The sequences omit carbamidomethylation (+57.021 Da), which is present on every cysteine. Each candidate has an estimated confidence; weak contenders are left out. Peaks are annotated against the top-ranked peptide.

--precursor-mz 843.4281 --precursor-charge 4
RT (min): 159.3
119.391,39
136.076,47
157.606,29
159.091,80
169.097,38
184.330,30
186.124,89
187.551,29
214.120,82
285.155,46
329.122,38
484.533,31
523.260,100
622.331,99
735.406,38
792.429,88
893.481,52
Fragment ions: y4 at 523.260, y5 at 622.331, y8 at 893.481, immonium Y at 136.076, y6 at 735.406
Possible identities:
* THSENLKQDILYLHNSLEEVNSALVGYQR, possible
Observed mass: 3369.683 Da

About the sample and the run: The sample was taken from Homo sapiens. Recorded for this sample: material: urine; method: Orbitrap Exploris 480, FAIMS 3 compensation voltages, 180 min gradient. Enzyme: trypsin. Which fragmentation method? HCD.